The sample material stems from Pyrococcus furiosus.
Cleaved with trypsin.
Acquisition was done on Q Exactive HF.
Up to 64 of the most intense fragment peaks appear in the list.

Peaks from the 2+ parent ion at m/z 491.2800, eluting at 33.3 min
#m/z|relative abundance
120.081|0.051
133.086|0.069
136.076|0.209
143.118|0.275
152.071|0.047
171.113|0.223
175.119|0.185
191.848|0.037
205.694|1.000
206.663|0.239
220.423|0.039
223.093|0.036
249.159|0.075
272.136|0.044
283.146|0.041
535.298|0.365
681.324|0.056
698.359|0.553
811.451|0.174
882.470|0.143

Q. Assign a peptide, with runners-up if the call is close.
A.
#1 VAIYFVNR (0.99)

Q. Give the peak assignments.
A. 120.081: immonium F | 136.076: immonium Y | 143.118: a2+ | 171.113: b2+ | 175.119: y1+ | 272.136: y2-NH3+ | 535.298: y4+ | 681.324: y5-NH3+ | 698.359: y5+ | 811.451: y6+ | 882.470: y7+

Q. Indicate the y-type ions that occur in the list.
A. y1, y4, y5, y6 and y7.

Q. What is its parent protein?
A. DUF835 domain-containing protein (PFDSM3638_00755, A0A5C0XT29), residues 147 to 154.

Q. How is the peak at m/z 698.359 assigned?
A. That's y5+ at m/z 698.359, in other words the last 5 residues (YFVNR), charge 1+.